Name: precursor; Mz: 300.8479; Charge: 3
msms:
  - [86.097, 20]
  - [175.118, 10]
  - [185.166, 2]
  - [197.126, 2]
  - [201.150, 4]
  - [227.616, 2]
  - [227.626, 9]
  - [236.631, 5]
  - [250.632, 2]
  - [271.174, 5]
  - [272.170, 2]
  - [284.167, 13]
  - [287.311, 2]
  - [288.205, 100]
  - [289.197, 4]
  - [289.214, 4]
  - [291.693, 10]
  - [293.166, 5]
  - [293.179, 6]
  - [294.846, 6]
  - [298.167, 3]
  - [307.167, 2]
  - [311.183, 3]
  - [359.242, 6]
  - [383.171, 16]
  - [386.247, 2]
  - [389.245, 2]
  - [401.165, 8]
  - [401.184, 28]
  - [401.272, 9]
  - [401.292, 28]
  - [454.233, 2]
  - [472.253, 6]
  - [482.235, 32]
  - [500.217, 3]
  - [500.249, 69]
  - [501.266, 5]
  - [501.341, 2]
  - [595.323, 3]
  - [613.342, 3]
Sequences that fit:
1) ERDVILR [high]
Theoretical neutral mass: 899.5189 Da | Precursor error: +3.3 ppm | Explained intensity: 76% | Bond coverage: 5 of 6 | Protein match: Cytochrome b-c1 complex subunit 1, mitochondrial (UQCRC1, P31930) | Neutral mass: 899.522 Da
Assigned peaks: 86.097 is imm(L/I) | 175.118 is y1 | 201.150 is y3²⁺ | 250.632 is b4²⁺ | 271.174 is y2-NH3 | 288.205 is y2 | 294.846 is prec-H2O³⁺ | 298.167 is b5-H2O²⁺ | 307.167 is b5²⁺ | 383.171 is b3-H2O | 386.247 is y6²⁺ | 401.184 is b3 | 401.292 is y3 | 472.253 is a4 | 482.235 is b4-H2O | 500.249 is b4 | 595.323 is b5-H2O | 613.342 is b5

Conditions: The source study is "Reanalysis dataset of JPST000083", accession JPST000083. Derived from Homo sapiens. Deep proteome profiling of a human induced pluripotent stem cell line by single-shot LC-MS/MS on a two-meter monolithic silica C18 capillary column without prefractionation. there are no experimental groups. iPSC protein digest analysed without prefractionation on a two-meter monolithic silica C18 capillary column coupled to a TripleTOF 5600; data searched with ProteinPilot, X!Tandem and Comet against UniProt/Swiss-Prot human. The sample: strain: 414C2 induced pluripotent stem cell line; material: cells. The protease here was trypsin. Acquisition was done on TripleTOF 5600.